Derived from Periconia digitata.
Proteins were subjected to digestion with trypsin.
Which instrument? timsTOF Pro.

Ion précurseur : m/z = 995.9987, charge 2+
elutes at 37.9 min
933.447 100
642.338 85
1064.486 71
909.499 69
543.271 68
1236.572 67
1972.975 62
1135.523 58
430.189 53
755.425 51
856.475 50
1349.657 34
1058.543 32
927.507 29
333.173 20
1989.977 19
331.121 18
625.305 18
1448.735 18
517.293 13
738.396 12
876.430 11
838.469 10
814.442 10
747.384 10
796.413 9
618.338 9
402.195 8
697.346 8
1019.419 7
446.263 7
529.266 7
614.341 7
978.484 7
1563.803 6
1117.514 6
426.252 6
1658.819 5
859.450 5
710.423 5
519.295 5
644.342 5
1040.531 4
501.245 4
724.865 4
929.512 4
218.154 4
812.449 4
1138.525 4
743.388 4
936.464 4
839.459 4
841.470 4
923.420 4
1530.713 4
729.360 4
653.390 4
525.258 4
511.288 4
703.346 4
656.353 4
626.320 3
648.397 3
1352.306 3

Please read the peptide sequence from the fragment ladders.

The precursor's neutral mass is 1989.983 Da, given m/z 995.9987 and charge 2+.

Starting from water plus a proton (19.018), the y series reads from the C-terminus:
y2 218.154: +199.136 = perhaps A + K (order unknown)
y3 333.173: +115.019 = D
y4 446.263: +113.090 = L/I
y5 517.293: +71.030 = A
y6 618.338: +101.045 = T
y7 747.384: +129.046 = E
y8 876.430: +129.046 = E
y9 933.447: +57.017 = G
y10 1064.486: +131.039 = M
y11 1135.523: +71.037 = A
y12 1236.572: +101.049 = T
y13 1349.657: +113.085 = L/I
y14 1448.735: +99.078 = V
Last y -> MH+ (whole peptide): 542.26 = a gap, left open

We read the b series from the N-terminus, starting from a proton (1.007):
b(n) 331.121: +330.114 = a gap, left open
b(n) 430.189: +99.068 = V
b(n) 543.271: +113.082 = L/I
b(n) 642.338: +99.067 = V
b(n) 755.425: +113.087 = L/I
b(n) 856.475: +101.050 = T
b(n) 927.507: +71.032 = A
b(n) 1058.543: +131.036 = M
b(n) 1658.819: +600.276 = a gap, left open
Last b -> MH+ - H2O (whole peptide): 314.16 = perhaps K + W (order unknown)

That gives [330.114]VLVLTAMGEETALD[199.136]; these steps do not settle the rest. Any L could be I.

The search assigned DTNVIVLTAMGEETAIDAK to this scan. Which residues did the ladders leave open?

330.114 Da is DTN, whose residues add up to 330.118.
199.136 Da is AK, whose residues add up to 199.132.
Whole peptide: calculated 1989.993 Da, measured 1989.983.

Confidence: confident, 99%
Peak annotations:
ion	m/z
y2	218.15
y3	333.17
y4	446.26
y5	517.29
y6	618.34
y7	747.38
y8	876.43
y9	933.45
y10	1064.49
y11	1135.52
y12	1236.57
y13	1349.66
y14	1448.74
y14²⁺	724.87
b3	331.12
b4	430.19
b5	543.27
b6	642.34
b7	755.43
b8	856.48
b9	927.51
b10	1058.54
b16	1658.82
y7-H2O	729.36
y11-H2O	1117.51
b5-H2O	525.26
b6-NH3	625.31
b7-NH3	738.40
b8-H2O	838.47
b8-NH3	839.46
b9-H2O	909.50
b10-H2O	1040.53
a4	402.20